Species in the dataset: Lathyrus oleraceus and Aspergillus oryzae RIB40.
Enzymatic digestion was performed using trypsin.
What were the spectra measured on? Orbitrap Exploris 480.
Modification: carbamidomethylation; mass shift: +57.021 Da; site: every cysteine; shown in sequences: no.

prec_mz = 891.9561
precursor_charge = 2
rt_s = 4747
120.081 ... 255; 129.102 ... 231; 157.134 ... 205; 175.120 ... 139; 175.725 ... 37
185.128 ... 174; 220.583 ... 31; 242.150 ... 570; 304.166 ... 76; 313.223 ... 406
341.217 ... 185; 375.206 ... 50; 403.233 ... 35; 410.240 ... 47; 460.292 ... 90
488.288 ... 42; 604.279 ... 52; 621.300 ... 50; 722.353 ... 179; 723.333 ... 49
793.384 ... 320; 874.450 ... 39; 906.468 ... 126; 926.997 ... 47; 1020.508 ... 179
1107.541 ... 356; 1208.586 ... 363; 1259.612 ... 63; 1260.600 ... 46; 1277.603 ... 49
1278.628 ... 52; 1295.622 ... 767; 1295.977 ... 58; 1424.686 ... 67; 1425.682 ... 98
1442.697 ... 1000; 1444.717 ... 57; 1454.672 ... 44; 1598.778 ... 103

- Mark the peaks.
  immonium F (120.081) | a2 (157.134) | y1 (175.120) | b2 (185.128) | b3 (242.150) | internal GVF (304.166) | a4 (313.223) | b4 (341.217) | y3 (403.233) | a5 (460.292) | b5 (488.288) | y4-NH3 (604.279) | y4 (621.300) | y5 (722.353) | y6 (793.384) | y7 (906.468) | y8 (1020.508) | y9 (1107.541) | y10 (1208.586) | y11-H2O (1277.603) | y11 (1295.622) | y12-H2O (1424.686) | y12-NH3 (1425.682) | y12 (1442.697) | y14 (1598.778)

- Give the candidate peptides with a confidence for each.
  ALGVFSTSNLATW[Dioxidation]LDR
Est. probability: 0.85
Other candidates: something else, 0.15

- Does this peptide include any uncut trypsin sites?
  No missed sites.